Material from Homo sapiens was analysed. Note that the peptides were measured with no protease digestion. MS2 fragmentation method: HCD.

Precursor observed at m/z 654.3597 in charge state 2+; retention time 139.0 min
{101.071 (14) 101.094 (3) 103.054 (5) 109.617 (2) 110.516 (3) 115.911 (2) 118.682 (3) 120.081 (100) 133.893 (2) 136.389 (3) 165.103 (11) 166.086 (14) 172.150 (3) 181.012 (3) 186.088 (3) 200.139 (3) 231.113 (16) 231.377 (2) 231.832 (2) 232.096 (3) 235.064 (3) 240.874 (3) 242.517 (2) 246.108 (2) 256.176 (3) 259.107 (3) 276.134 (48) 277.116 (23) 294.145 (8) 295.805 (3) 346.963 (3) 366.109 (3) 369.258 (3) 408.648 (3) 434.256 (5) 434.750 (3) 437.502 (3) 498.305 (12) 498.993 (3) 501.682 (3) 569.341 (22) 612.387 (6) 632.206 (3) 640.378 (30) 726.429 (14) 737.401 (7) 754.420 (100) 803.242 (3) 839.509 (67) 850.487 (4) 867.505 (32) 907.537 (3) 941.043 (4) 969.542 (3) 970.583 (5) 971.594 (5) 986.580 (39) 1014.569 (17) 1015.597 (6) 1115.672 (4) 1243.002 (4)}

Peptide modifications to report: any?
None to report.

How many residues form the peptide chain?
11 residues.

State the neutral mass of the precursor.
Result 1306.705 Da; calc: (m/z − 1.00728) × 2.

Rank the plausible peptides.
#1 RVLEAANLFQF (99%)

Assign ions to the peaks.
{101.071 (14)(imm. Q) 101.094 (3)(none) 103.054 (5)(none) 109.617 (2)(none) 110.516 (3)(none) 115.911 (2)(none) 118.682 (3)(none) 120.081 (100)(imm. F) 133.893 (2)(none) 136.389 (3)(none) 165.103 (11)(none) 166.086 (14)(y1) 172.150 (3)(none) 181.012 (3)(none) 186.088 (3)(int AN) 200.139 (3)(none) 231.113 (16)(none) 231.377 (2)(none) 231.832 (2)(none) 232.096 (3)(none) 235.064 (3)(none) 240.874 (3)(none) 242.517 (2)(none) 246.108 (2)(none) 256.176 (3)(b2) 259.107 (3)(none) 276.134 (48)(y2-H2O) 277.116 (23)(y2-NH3) 294.145 (8)(y2) 295.805 (3)(none) 346.963 (3)(none) 366.109 (3)(none) 369.258 (3)(b3) 408.648 (3)(none) 434.256 (5)(b8^2) 434.750 (3)(none) 437.502 (3)(none) 498.305 (12)(b4) 498.993 (3)(none) 501.682 (3)(none) 569.341 (22)(b5) 612.387 (6)(a6) 632.206 (3)(none) 640.378 (30)(b6) 726.429 (14)(a7) 737.401 (7)(none) 754.420 (100)(b7) 803.242 (3)(none) 839.509 (67)(a8) 850.487 (4)(none) 867.505 (32)(b8) 907.537 (3)(none) 941.043 (4)(none) 969.542 (3)(none) 970.583 (5)(none) 971.594 (5)(none) 986.580 (39)(a9) 1014.569 (17)(b9) 1015.597 (6)(none) 1115.672 (4)(none) 1243.002 (4)(none)}